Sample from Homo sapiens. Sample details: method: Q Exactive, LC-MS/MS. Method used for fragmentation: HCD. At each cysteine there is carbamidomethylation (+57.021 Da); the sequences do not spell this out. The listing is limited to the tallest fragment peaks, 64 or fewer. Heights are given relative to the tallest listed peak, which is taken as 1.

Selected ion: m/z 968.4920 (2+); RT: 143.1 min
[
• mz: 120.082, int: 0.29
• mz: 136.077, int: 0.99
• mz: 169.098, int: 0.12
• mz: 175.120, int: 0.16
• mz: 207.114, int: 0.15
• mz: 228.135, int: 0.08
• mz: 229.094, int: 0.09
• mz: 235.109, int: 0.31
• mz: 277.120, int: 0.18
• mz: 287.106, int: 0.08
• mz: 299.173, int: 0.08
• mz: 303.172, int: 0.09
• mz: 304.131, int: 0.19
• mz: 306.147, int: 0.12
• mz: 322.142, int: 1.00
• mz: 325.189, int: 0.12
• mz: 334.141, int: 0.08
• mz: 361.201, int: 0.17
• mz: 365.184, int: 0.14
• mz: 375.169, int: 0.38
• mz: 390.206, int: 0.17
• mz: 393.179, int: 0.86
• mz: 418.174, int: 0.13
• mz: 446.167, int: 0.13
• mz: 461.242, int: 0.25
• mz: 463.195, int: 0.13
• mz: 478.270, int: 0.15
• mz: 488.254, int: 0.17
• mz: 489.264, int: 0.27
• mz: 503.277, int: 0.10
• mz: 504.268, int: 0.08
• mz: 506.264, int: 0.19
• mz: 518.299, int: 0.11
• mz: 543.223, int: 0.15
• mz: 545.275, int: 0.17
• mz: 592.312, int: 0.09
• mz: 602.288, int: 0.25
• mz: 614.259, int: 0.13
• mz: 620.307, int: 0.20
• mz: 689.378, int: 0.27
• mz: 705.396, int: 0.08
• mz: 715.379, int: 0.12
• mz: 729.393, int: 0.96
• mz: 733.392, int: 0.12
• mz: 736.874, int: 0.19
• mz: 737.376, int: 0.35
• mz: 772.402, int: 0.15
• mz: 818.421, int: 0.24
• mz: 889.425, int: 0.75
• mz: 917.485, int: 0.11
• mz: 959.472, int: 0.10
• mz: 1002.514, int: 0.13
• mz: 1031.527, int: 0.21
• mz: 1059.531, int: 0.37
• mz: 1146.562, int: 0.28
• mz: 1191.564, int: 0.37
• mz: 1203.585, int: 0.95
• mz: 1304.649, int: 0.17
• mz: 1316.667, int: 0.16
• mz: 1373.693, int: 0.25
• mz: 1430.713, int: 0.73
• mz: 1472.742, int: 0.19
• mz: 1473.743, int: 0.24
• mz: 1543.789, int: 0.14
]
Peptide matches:
- SAYALGGLGSGICPNRETL, probability 99%
Formula: C82H134N24O28S
Monoisotopic mass: 1934.9520 Da
Precursor mass error: +9.0 ppm
Share of listed intensity explained: 66%
Protein match: Carbamoyl-phosphate synthase [ammonia], mitochondrial (CPS1, P31327)
Position in protein: 588-606
Species: Homo sapiens
Peaks accounted for: immonium Y at 136.077 | AY-CO internal at 207.114 | LGG internal at 228.135 | AY internal at 235.109 | ALGG internal at 299.173 | b3-H2O+ at 304.131 | AYA internal at 306.147 | b3+ at 322.142 | a4+ at 365.184 | b4-H2O+ at 375.169 | b4+ at 393.179 | a5+ at 478.270 | b5-H2O+ at 488.254 | b5+ at 506.264 | y4+ at 518.299 | b6-H2O+ at 545.275 | a7+ at 592.312 | b7+ at 620.307 | a8+ at 705.396 | b8-H2O+ at 715.379 | y6+ at 729.393 | b8+ at 733.392 | y15++ at 772.402 | y7+ at 889.425 | y8+ at 1002.514 | y9+ at 1059.531 | y10+ at 1146.562 | y11+ at 1203.585 | b14+ at 1304.649 | y12+ at 1316.667 | y13+ at 1373.693 | y14+ at 1430.713 | y15+ at 1543.789